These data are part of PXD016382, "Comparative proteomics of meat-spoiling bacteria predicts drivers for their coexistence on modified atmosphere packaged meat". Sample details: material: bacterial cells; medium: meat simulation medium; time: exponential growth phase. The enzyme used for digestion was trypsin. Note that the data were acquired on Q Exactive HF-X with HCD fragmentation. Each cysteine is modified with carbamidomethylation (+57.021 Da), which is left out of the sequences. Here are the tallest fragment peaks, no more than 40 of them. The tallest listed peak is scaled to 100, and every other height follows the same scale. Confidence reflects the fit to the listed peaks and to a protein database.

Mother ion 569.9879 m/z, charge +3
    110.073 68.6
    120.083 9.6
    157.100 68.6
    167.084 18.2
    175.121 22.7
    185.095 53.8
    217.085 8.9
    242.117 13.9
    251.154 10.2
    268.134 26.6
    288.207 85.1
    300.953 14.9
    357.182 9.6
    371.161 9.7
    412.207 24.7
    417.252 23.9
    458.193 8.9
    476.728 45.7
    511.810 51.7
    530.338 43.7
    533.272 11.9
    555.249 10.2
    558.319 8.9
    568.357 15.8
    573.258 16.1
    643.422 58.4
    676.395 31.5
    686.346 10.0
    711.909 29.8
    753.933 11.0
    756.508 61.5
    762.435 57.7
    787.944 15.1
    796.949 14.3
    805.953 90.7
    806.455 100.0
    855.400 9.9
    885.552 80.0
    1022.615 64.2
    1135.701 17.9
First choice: PSTASEIHELLLELR, very high
Elemental formula: C75H126N20O25
Calculated monoisotopic mass: 1706.9203 Da
Error: +12.6 ppm
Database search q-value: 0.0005
Protein match: ABC transporter ATP-binding protein (BTBSAS_90116, A0A1D2LPR8)
Protein's organism: Brochothrix thermosphacta
Observed mass: 1706.942 Da
Termini: one end was not made by the enzyme
Residues whose order the peaks leave open: S5-E6
Matched peaks: 175.121 y1; 288.207 y2; 417.252 y3; 530.338 y4; 643.422 y5; 756.508 y6; 885.552 y7; 1022.615 y8; 511.810 y8++; 1135.701 y9; 568.357 y9++; 676.395 y11++; 711.909 y12++; 762.435 y13++; 805.953 y14++; 185.095 b2; 357.182 b4; 573.258 b6; 686.346 b7; 412.207 b8++; 476.728 b9++; 533.272 b10++; 796.949 y14-H2O++; 167.084 b2-H2O; 268.134 b3-H2O; 555.249 b6-H2O; 157.100 a2; 217.085 int(SE); 251.154 int(IH); 110.073 Imm-H; 806.455 y14++ 13C